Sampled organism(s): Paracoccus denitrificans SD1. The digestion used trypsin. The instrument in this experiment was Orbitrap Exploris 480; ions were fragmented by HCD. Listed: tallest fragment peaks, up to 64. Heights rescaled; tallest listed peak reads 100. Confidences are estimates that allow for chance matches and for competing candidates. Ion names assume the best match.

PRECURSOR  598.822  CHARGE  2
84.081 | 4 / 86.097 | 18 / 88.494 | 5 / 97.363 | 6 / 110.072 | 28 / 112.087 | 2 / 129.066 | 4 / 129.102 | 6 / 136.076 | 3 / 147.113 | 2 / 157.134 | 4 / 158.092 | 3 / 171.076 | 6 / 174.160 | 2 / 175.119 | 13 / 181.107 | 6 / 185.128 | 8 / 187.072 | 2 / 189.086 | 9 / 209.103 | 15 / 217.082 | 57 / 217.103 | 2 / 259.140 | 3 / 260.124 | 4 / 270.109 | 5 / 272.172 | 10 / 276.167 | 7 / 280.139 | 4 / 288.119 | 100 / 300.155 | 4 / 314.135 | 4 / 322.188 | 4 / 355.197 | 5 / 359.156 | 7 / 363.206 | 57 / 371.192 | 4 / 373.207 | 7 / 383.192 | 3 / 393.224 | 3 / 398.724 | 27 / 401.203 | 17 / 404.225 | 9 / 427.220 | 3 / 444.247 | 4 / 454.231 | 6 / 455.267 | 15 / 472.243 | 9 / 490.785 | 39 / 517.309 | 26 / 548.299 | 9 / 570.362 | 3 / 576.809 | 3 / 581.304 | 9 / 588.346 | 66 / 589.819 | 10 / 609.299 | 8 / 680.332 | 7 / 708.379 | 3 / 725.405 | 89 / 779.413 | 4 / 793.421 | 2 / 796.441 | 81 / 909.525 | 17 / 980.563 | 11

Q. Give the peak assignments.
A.
L/I immonium: 86.097
H immonium: 110.072
R-NH3 immonium: 112.087
int. AL-CO: 157.134
y1-NH3: 158.092
y1: 175.119
int. AH-CO: 181.107
int. AL: 185.128
int. DA: 187.072
a2: 189.086
int. AH: 209.103
b2: 217.082
y2-NH3: 259.140
a3: 260.124
b3-H2O: 270.109
y2: 276.167
int. AHA: 280.139
b3: 288.119
int. DAL: 300.155
int. LAH: 322.188
y6(2+): 363.206
int. DALA: 371.192
a4: 373.207
b4-H2O: 383.192
int. ALAH: 393.224
y7(2+): 398.724
b4: 401.203
y3: 404.225
a5: 444.247
b5-H2O: 454.231
y8(2+): 455.267
b5: 472.243
y9(2+): 490.785
y4: 517.309
y10(2+): 548.299
a6: 581.304
y5: 588.346
p-H2O(2+): 589.819
b6: 609.299
b7: 680.332
y6-NH3: 708.379
y6: 725.405
y7-NH3: 779.413
b8: 793.421
y7: 796.441
y8: 909.525
y9: 980.563

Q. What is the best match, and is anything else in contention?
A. TDALAHALQTR
Estimated probability: 0.99

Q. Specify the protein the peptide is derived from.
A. AMP-dependent synthetase and ligase (Pden_4820, A1BBI7), residues 55 to 65.

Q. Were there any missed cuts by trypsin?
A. Missed sites: 0.